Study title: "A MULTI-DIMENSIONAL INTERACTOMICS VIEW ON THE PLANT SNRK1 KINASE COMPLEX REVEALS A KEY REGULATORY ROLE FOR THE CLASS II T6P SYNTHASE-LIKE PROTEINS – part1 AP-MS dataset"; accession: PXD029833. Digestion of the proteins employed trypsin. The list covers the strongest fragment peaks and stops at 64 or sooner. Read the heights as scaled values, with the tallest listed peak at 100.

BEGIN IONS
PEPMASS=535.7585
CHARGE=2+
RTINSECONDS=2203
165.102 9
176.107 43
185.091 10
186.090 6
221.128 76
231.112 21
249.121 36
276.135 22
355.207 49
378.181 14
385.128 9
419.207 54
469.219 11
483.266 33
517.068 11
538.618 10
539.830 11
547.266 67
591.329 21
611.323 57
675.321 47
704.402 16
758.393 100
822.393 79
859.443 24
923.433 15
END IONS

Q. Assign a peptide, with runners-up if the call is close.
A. FTFQQPM(+15.99)R
Reliability: 99%
Also possible: none close

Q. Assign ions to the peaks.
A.
y3+ +PM(+15.99)R	419.207
y4+ +Q	547.266
y5+ +Q	675.321
y6+ +F	822.393
y7+ +T	923.433
b2+ +FT	249.121
y3-CH4SO+	355.207
y4-CH4SO+	483.266
y5-CH4SO+	611.323
y6-CH4SO+	758.393
y7-CH4SO+	859.443
b2-H2O+	231.112
b3-H2O+	378.181
a2+	221.128
FQ internal	276.135

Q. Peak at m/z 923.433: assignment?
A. m/z 923.433 corresponds to y7+, i.e. the last 7 residues (TFQQPMR), charge 1+.

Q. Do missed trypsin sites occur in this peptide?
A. Missed cleavages: none.

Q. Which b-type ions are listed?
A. b2.

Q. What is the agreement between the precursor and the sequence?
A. Calculation gives m/z 535.7580, hence an error of +0.9 ppm.